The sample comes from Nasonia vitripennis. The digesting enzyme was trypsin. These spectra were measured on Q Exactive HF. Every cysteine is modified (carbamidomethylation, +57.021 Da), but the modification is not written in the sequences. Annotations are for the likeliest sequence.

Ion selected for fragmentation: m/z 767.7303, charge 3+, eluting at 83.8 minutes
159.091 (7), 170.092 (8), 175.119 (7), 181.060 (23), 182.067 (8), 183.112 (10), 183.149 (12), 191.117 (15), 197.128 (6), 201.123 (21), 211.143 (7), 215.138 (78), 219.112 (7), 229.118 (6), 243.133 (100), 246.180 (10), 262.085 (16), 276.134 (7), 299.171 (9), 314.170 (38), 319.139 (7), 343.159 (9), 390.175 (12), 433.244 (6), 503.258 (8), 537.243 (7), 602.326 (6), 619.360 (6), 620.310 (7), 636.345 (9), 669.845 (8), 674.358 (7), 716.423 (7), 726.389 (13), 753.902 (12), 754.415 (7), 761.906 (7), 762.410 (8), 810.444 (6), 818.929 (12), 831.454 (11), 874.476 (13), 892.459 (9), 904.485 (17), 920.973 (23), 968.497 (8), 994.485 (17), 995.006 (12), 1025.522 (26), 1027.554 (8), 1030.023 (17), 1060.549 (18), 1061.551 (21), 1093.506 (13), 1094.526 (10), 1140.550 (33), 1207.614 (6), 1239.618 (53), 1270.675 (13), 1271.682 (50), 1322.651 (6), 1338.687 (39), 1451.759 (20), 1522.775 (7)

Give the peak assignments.
internal AF-CO (191.117), internal VE-CO (201.123), a2 (215.138), internal AF (219.112), internal VE (229.118), b2 (243.133), y2 (246.180), internal AFG (276.134), internal NAL (299.171), b3 (314.170), internal GFN (319.139), internal GFNA (390.175), y11^2 (620.310), y12^2 (669.845), y6 (716.423), y13^2 (726.389), y14^2 (761.906), y14^2 13C (762.410), y15^2 (818.929), y16^2 (892.459), y17^2 (920.973), y8 (968.497), y9 (1025.522), y19^2 (1030.023), y10 (1140.550), y11 (1239.618), y12 (1338.687), y13 (1451.759)

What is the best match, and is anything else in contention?
LEAFGFNALVVDGHDVEELVK
Reliability: 99%
Alternatives: none

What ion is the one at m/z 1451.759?
You are looking at y13 at m/z 1451.759, which corresponds to the last 13 residues (LVVDGHDVEELVK), charge 1+.